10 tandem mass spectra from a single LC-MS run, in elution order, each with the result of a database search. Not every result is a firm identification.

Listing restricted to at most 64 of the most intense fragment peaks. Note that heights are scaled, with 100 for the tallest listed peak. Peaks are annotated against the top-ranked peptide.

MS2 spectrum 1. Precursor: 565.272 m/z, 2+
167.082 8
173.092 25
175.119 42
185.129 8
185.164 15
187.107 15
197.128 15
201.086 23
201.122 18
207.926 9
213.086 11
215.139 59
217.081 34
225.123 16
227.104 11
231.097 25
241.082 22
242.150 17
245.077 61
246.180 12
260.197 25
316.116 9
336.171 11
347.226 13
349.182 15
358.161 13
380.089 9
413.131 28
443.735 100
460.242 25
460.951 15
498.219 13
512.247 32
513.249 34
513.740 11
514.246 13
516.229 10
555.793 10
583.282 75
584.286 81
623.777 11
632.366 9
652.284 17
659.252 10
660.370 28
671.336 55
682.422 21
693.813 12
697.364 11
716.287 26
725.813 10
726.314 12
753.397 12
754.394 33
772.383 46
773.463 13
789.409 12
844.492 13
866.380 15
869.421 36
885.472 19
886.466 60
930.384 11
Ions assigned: a2 217.08, b2 245.08, y6++ 336.17, b3 358.16, y4 460.24, y6 671.34, y7 772.38, y8 885.47
Best hit: DEITPNPTDK (prob. 0.70)

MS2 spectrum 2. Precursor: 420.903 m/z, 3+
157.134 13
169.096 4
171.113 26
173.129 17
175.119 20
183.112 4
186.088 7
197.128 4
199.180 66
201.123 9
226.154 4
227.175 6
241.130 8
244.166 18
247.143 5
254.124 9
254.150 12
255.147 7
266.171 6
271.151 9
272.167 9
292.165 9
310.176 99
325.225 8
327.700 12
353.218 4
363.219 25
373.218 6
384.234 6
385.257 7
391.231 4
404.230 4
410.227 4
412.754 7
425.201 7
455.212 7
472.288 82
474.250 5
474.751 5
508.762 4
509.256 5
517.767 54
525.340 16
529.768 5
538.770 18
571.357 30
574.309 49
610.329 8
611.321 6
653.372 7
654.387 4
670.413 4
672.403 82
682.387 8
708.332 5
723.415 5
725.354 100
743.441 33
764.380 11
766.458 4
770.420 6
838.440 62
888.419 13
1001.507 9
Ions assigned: a2 199.18, b2 227.18, y2-H2O 292.17, y2 310.18, int(INR) 384.23, y3 425.20, int(PLED) 455.21, y8-H2O++ 508.76, y8-NH3++ 509.26, y8++ 517.77, y9++ 574.31, y6 764.38
Best hit: LINRPLEDYK (prob. 0.98)
Stretches of unproven order: N3-R4, P5-E7, Y9-K10

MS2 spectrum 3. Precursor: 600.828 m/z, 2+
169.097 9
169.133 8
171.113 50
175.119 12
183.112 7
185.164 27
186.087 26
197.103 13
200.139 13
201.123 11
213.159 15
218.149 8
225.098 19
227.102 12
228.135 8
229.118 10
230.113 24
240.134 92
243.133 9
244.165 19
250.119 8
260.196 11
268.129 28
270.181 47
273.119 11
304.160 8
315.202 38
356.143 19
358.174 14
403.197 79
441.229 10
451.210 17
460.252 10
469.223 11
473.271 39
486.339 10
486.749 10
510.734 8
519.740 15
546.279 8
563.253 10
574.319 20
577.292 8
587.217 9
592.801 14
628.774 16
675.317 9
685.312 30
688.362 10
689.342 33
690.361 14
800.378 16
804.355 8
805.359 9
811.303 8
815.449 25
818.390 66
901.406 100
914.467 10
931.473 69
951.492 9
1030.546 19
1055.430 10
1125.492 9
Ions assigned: b2 171.11, int(AGT) 230.11, b3 270.18, y5 473.27, y6 574.32, y7 689.34, y8-H2O 800.38, y8 818.39, y9 931.47, y10 1030.55
Best hit: GIVLEDTPAGTK (prob. 0.99)
Stretches of unproven order: G1-I2, P8-K12

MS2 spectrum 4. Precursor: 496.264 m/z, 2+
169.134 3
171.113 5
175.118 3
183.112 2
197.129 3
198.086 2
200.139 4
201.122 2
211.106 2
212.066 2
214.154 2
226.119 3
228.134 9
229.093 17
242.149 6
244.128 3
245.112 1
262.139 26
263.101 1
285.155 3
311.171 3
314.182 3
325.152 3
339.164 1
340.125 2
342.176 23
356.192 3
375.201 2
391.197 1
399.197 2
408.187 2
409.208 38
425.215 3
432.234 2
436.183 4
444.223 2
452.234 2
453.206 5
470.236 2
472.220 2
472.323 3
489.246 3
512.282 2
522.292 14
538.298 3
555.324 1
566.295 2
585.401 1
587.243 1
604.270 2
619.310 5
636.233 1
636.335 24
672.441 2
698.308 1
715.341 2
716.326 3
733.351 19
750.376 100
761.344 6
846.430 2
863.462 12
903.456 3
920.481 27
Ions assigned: int(GI) 171.11, int(IN-CO) 200.14, a3 214.15, int(IN) 228.13, int(NN) 229.09, b3 242.15, y2-H2O 244.13, y2-NH3 245.11, y2 262.14, int(FD) 263.10, int(GIN) 285.16, b4-NH3 339.16, int(INN) 342.18, b4 356.19, int(NLF) 375.20, y3-H2O 391.20, int(GINN) 399.20, y3 409.21, y7++ 432.23, y8-NH3++ 452.23, b5-NH3 453.21, b5 470.24, int(NNLF) 489.25, y4 522.29, b6-NH3 566.30, y5-NH3 619.31, y5 636.34, y6-NH3 733.35, y6 750.38, y7-NH3 846.43, y7 863.46, y8-NH3 903.46, y8 920.48
Best hit: AGINNLFDK (prob. 0.99)
Stretches of unproven order: D8-K9

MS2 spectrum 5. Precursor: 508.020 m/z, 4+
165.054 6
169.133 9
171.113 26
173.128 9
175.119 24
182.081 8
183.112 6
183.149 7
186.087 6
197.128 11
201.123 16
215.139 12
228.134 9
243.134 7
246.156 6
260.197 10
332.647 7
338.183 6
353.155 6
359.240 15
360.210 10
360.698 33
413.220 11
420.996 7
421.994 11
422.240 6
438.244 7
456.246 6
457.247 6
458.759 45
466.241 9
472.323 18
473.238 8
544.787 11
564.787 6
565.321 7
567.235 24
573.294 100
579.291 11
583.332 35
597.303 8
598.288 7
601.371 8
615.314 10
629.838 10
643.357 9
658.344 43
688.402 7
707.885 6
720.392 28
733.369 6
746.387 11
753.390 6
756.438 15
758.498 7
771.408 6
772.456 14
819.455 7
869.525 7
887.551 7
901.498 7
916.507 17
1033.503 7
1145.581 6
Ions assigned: int(PV-CO) 169.13, b2 171.11, y1 175.12, int(GQ) 186.09, int(PV) 197.13, int(LT) 215.14, b3 228.13, b4-H2O 338.18, y6++ 360.70, y3 413.22, y8++ 458.76, y10++ 544.79, y11-NH3++ 564.79, y5-H2O 565.32, y11++ 573.29, y5 583.33, b7-H2O 597.30, b7-NH3 598.29, b7 615.31, y12++ 629.84, y13++ 658.34, y14++ 707.89, y6 720.39, b9-H2O 753.39, b9 771.41, y7 819.46, y8 916.51, y11 1145.58
Best hit: GLGQSTAVGIGGDPVHGLTHR (prob. 0.99)
Stretches of unproven order: G1-L2, Q4-A7, G12-D13, G17-L18, T19-H20

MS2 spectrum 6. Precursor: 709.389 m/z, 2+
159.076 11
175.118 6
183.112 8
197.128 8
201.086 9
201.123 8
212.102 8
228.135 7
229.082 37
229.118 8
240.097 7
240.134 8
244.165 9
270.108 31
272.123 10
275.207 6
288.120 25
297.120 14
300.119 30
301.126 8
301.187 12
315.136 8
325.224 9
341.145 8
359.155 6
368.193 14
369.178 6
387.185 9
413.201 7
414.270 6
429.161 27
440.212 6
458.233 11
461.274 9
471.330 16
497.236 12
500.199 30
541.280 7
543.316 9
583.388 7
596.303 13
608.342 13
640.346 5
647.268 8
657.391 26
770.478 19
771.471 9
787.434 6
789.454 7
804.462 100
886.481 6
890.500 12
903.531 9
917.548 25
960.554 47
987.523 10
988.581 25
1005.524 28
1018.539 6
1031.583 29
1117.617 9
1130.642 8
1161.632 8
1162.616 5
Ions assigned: b2 159.08, int(VAG) 228.14, b3-H2O 270.11, b3 288.12, b4-H2O 369.18, b4 387.19, b5-H2O 440.21, b5 458.23, y4 461.27, b6-H2O 497.24, b7-H2O 596.30, y5 608.34, y7-NH3 787.43, y7 804.46, y8 903.53, y9 960.55, y10 1031.58
Best hit: GTEVAGVPVFNTVK (prob. 0.99)
Stretches of unproven order: G1-T2, P8-V9, N11-K14

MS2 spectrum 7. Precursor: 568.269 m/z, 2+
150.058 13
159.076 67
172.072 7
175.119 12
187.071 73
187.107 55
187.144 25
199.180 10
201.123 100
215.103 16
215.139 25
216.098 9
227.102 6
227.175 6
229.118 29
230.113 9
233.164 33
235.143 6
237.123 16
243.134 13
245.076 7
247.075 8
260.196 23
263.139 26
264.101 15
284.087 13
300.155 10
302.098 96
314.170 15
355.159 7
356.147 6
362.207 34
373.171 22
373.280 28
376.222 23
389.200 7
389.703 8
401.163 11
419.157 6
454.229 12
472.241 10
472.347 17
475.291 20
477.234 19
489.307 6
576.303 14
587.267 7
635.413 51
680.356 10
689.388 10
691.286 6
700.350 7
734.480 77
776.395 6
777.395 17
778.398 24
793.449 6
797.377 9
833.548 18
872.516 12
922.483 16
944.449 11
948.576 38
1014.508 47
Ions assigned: y1 150.06, a2 201.12, b2 229.12, y2-NH3 247.08, y2 264.10, b3 300.16, y4-NH3 419.16, b6 587.27, b7 700.35
Best hit: DIAGTELATNM (prob. 0.85)
Stretches of unproven order: D1-I2, G4-E6, A8-T9

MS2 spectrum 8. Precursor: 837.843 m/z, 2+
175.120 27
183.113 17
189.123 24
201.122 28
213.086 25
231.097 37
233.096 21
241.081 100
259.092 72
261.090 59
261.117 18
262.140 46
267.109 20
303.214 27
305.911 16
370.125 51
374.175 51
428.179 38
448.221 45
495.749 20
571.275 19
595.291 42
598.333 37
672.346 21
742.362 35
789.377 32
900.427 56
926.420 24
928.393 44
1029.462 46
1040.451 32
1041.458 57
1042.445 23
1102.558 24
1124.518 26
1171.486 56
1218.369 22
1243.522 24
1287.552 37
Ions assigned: a2 231.10, b2-H2O 241.08, b2 259.09, y2 262.14, b3-H2O 370.13, y3 448.22, y4 595.29, y5 742.36, y7 900.43, y8 1029.46, y10 1287.55
Best hit: EEEEEEGTFFWDK (prob. 0.99)
Stretches of unproven order: G7-T8, D12-K13

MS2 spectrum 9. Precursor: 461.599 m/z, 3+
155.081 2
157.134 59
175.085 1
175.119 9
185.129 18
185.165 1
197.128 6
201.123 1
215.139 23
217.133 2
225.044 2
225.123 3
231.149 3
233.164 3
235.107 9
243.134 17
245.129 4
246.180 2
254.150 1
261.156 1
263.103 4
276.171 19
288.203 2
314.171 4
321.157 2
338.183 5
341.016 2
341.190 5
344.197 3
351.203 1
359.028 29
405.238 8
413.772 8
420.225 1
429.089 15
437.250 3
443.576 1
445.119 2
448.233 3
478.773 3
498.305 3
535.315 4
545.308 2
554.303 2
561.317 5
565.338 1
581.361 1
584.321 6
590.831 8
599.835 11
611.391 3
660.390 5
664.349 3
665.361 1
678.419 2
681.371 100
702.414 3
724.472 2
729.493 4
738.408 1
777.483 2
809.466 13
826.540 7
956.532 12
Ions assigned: a2 157.13, y1 175.12, b2 185.13, int(LE-CO) 215.14, int(PF-CO) 217.13, int(LE-H2O) 225.12, int(LE) 243.13, int(PF) 245.13, int(FK) 276.17, b3 314.17, y2-NH3 321.16, y2 338.18, y5++ 341.19, int(PFV) 344.20, y6++ 405.24, y3-NH3 420.23, y3 437.25, y7++ 478.77, y8++ 535.32, y4 584.32, y9-H2O++ 590.83, y9++ 599.84, y5-NH3 664.35, y5 681.37, b6 702.41, y6 809.47, y7 956.53
Best hit: ALELFKPFVYR (prob. 0.99)
Stretches of unproven order: A1-L2

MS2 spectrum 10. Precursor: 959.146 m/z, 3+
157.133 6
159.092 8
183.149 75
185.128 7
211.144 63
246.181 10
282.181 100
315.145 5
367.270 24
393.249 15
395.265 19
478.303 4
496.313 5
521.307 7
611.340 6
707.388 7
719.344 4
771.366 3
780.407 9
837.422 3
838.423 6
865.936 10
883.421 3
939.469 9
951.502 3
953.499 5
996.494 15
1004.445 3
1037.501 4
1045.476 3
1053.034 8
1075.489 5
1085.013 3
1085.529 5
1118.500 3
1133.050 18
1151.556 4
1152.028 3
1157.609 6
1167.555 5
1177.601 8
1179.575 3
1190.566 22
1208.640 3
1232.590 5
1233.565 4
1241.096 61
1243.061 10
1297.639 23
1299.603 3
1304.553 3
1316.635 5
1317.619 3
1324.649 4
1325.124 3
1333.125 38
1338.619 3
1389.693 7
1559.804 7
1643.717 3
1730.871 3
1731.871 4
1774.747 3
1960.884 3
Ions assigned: int(LA-CO) 157.13, immonium W 159.09, a2 183.15, int(LA) 185.13, b2 211.14, y2 246.18, b3 282.18, int(WQ) 315.15, a4 367.27, y3 393.25, b4 395.27, b5-H2O 478.30, b5 496.31, y4 521.31, b6 611.34, y5 707.39, b7 771.37, y12++ 780.41, y13++ 837.42, y6 838.42, y14++ 865.94, y15++ 939.47, y7 951.50, y16++ 996.49, y17++ 1053.03, b19++ 1085.01, y18++ 1133.05, y9 1177.60, y19++ 1190.57, y20-NH3++ 1232.59, b21-NH3++ 1233.57, y20++ 1241.10, y21++ 1297.64, b12-NH3 1299.60, b12 1316.64, y22-NH3++ 1324.65, y23++ 1389.69, y12 1559.80, y14 1730.87, y14 isotope 1731.87
Best hit: PLAITDC[Carbamidomethyl]LNFGNPERPEIMWQFVK (prob. 0.99)
Stretches of unproven order: P13-R15, P16-E17, V23-K24

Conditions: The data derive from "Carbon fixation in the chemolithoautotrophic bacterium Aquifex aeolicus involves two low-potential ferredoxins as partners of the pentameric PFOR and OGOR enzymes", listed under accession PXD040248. Source organism: Aquifex aeolicus. Shotgun proteomic profiling of the chemolithoautotrophic hyperthermophile Aquifex aeolicus grown on hydrogen, thiosulfate and CO2, to check which carbon fixation enzymes (reverse TCA cycle, putative Wood-Ljungdahl-like pathway) are produced. These two runs are duplicate total-protein extracts prepared with the S-Trap method; there is no experimental contrast. Experimental condition: strain: VF5; material: cells; medium: SME mineral medium with thiosulfate under H2/CO2; time: late exponential phase; extract: total protein extract (5% SDS), S-Trap digestion. Protein digestion was performed with trypsin. MS instrument: Q Exactive | fragmentation: HCD.